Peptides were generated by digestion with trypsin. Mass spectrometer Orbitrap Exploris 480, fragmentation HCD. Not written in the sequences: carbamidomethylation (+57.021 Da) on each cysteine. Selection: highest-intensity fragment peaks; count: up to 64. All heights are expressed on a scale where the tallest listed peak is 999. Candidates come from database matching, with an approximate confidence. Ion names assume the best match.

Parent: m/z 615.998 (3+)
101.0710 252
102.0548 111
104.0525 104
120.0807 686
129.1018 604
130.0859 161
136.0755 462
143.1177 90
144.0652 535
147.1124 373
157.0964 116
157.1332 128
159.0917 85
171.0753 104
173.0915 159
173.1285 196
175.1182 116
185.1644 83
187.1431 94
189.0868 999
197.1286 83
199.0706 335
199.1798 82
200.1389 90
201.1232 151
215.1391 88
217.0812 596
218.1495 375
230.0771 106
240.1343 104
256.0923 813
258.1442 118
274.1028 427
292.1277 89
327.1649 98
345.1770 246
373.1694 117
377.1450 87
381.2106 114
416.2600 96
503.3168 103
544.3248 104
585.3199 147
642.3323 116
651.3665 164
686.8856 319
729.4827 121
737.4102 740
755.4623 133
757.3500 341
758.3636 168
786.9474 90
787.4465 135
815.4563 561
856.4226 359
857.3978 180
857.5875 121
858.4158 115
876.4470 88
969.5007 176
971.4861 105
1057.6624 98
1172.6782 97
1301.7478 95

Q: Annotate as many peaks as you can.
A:
m/z 189.0868: a2
m/z 256.0923: b3-H2O
m/z 737.4102: y14^2
m/z 129.1018: y1-H2O
m/z 217.0812: b2
m/z 815.4563: y16^2
m/z 274.1028: b3
m/z 218.1495: y2
m/z 147.1124: y1
m/z 199.0706: b2-H2O
m/z 686.8856: y13^2
m/z 345.1770: a4
m/z 651.3665: y12^2
m/z 130.0859: y1-NH3
m/z 173.0915: TA internal
m/z 201.1232: y2-NH3
m/z 787.4465: y15^2+i
m/z 729.4827: y7
m/z 857.5875: y8
m/z 258.1442: EK internal
m/z 373.1694: b4
m/z 157.0964: GV internal
m/z 102.0548: Imm-E
m/z 240.1343: EK-H2O internal
m/z 503.3168: y5
m/z 1057.6624: y10
m/z 1172.6782: y11
m/z 187.1431: LT-CO internal
m/z 786.9474: y15^2
m/z 200.1389: y2-H2O
m/z 215.1391: LT internal
m/z 197.1286: LT-H2O internal

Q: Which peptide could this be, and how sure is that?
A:
1. DTGVTAEDAEKLLTAIAK 99%

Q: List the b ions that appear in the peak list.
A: b2, b3 and b4.